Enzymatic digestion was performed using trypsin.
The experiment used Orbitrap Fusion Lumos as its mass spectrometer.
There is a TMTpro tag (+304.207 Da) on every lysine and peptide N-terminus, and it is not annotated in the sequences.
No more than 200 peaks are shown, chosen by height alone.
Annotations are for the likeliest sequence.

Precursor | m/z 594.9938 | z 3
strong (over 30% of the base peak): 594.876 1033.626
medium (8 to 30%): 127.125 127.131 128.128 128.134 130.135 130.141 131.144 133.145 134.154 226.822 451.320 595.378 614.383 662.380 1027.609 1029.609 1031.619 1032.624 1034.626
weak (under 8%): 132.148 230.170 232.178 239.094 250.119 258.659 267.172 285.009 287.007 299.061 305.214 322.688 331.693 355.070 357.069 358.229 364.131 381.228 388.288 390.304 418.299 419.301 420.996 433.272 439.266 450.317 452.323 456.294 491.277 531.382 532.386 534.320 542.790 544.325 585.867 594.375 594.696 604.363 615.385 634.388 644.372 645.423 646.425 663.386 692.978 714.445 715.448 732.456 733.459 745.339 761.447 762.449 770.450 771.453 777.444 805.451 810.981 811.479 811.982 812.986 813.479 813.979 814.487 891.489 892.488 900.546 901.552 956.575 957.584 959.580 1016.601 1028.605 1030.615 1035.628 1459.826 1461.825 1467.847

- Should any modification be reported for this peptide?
  No.

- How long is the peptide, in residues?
  Number of residues: 9.

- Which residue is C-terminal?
  Lysine, i.e. K.

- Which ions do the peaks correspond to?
  130.135,reporter
128.128,reporter
127.131,reporter
131.144,reporter
134.154,reporter
128.134,reporter
662.380,b(3)
451.320,y(1)
130.141,reporter
127.125,reporter
133.145,reporter
614.383,y(2)
761.447,b(4)
132.148,reporter
433.272,b(1)
305.214,cleaved tag
534.320,b(2)
891.489,y(4)
777.444,y(3)
663.386,b(3) iso1
892.488,y(4) iso1
452.323,y(1) iso1
762.449,b(4) iso1
634.388,a(3)
615.385,y(2) iso1
644.372,b(3)-H2O

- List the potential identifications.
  {"QTQVMNYYK": "99%"}
Probably mixed in: IINSPAIR (2+), giving y(4) 456.294, b(2) 531.382, b(3) 645.423, b(4) 732.456, y(7) 770.450, b(6) 900.546